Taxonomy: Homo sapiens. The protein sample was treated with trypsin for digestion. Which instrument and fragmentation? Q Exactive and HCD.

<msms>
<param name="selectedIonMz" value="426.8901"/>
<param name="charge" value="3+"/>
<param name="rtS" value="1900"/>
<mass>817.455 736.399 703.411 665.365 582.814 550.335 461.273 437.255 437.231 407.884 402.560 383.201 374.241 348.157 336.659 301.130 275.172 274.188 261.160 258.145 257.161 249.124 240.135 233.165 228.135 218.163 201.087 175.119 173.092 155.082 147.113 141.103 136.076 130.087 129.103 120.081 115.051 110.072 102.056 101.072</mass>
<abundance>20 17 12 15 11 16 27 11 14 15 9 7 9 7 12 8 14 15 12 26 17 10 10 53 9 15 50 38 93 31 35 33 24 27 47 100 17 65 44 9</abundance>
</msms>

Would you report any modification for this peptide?
Yes, modified as follows: a diglycine remnant of ubiquitin on K1.

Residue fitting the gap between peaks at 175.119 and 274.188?
Between the peaks lies a gap of 99.069, matching valine (V), for which the residue mass is 99.068.

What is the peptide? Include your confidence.
1. K(+114.04)YHADLYVR | secure

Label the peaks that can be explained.
110.072  imm(H)
136.076  imm(Y)
175.119  y1
257.161  y2-NH3
274.188  y2
437.231  y7 2+
437.255  y3
550.335  y4
665.365  y5
736.399  y6